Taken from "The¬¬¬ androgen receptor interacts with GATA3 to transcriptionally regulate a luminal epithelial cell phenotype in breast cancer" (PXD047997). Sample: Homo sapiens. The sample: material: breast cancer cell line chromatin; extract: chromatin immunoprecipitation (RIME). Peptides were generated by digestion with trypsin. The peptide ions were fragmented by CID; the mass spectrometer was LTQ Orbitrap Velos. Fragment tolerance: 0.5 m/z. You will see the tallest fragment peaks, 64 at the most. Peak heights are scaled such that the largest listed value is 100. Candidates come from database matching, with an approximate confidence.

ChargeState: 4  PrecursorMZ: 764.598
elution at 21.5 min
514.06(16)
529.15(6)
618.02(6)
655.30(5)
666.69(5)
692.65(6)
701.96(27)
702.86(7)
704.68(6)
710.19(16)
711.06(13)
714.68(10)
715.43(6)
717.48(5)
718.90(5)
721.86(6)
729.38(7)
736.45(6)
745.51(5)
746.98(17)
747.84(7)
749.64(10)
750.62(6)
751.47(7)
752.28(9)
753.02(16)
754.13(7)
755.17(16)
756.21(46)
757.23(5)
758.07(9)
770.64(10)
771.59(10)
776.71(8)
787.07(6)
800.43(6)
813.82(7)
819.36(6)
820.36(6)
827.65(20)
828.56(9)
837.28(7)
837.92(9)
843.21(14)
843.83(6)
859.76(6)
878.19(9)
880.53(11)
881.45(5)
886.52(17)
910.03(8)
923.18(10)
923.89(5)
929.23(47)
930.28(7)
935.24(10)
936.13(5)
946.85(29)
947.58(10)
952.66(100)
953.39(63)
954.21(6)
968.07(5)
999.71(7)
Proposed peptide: AEAGAEAEAEEENTNPSSSGSAHSVAKEPAK (very strong)
Modifications: none; Elemental formula: C123H195N37O54; Bond coverage: 8 of 30; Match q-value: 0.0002; Order not shown by the fragments: A1-E2, A3-E6, A7-E8, P16-K31
Fragment matches:
770.64 y16^2
514.06 y16^3
827.65 y17^2
878.19 y18^2
935.24 y19^2
753.02 y22^3
776.71 y23^3
843.21 y25^3
952.66 y29^3
529.15 b6
729.38 b8
800.43 b9